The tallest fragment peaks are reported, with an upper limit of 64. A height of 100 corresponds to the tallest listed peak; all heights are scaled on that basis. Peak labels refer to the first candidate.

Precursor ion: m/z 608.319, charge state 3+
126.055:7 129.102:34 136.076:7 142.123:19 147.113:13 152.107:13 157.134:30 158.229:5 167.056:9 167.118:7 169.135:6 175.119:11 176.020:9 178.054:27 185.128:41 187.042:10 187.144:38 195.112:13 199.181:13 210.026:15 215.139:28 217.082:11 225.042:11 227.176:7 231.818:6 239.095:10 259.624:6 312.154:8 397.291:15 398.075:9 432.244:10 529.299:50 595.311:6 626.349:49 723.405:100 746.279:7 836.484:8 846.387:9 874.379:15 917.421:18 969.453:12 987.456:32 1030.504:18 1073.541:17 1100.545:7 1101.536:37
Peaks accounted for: 129.102 y1-H2O, 147.113 y1, 167.118 internal-PP-CO, 187.144 a2, 195.112 internal-PP, 199.181 internal-IL-CO, 215.139 b2, 217.082 internal-TD, 227.176 internal-IL, 312.154 b3-H2O, 432.244 y4, 529.299 y5, 626.349 y6, 723.405 y7, 746.279 b7, 836.484 y8, 846.387 a8, 874.379 b8, 969.453 b9-H2O, 987.456 b9, 1100.545 b10
Match: LTDEN[Deamidated]GDKILPPPPSTK
Match confidence: highly likely, 90%
Other contenders: nothing close
PTMs: deamidation on N5
Theoretical neutral mass: 1821.9360 Da
Backbone bonds with an ion: 9 of 16
From protein: Phosphatidylethanolamine-binding protein (LtaPh_3218800, A0A640KQW7)
Residues: 233-249
Measured neutral mass: 1821.935 Da
Order taken from the database: L1-T2, D3-D7, P14-T16

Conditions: The study covers Leishmania tarentolae and Trypanosoma cruzi cruzi. Proteins were cut into peptides with trypsin. The mass spectrometer used for acquisition was Q Exactive.